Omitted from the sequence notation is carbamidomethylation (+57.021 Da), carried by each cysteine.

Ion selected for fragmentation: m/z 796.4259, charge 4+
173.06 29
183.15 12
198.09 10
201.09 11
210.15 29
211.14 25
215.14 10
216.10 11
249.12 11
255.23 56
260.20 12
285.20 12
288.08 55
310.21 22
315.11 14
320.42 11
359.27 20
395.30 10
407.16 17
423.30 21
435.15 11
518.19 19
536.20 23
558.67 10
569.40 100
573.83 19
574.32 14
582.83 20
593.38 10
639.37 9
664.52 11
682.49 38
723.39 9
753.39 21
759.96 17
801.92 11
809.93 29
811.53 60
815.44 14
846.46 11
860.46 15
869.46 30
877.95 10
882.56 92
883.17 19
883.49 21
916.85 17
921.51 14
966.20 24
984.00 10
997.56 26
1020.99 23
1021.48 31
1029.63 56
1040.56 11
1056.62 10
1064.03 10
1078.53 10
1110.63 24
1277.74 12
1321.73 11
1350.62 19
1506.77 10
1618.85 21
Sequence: DGDFTPEAFRTLKVGYENLFAEIPIVIK 90%
PTMs: none
Calculated mass: 3181.6700 Da
Precursor mass error: +1.4 ppm
From protein: Eukaryotic translation initiation factor 3 subunit H (eIF3h, Q9U9Q4)
Residues: 160-187
Organism: Drosophila melanogaster
Measured neutral mass: 3181.674 Da
Ions assigned: 260.20: y(2) | 359.27: y(3) | 569.40: y(5) | 285.20: y(5)++ | 682.49: y(6) | 811.53: y(7) | 882.56: y(8) | 1029.63: y(9) | 883.17: y(23)+++ | 916.85: y(24)+++ | 173.06: b(2) | 288.08: b(3) | 435.15: b(4) | 536.20: b(5) | 1350.62: b(12) | 1020.99: b(18)++ | 518.19: b(5)-H2O | 407.16: a(4) | 183.15: internal IP-CO | 201.09: internal EA | 211.14: internal IP | 215.14: internal TL | 249.12: internal FT | 310.21: internal PIV | 423.30: internal IPIV | 1021.48: b(18)++ iso1

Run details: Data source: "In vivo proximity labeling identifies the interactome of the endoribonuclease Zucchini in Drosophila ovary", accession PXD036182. Species of origin: Drosophila melanogaster. TurboID proximity labeling in Drosophila ovaries was used to map the proximal proteome of the piRNA biogenesis endoribonuclease Zucchini (Zuc). Biotinylated peptides from ovaries expressing Zuc-TurboID were compared with a control TurboID construct, here a nuclear export signal (NES) TurboID. Experimental condition: material: ovary; extract: streptavidin-enriched biotinylated peptides. Digestion was done with trypsin. Acquisition: HCD on Orbitrap Eclipse.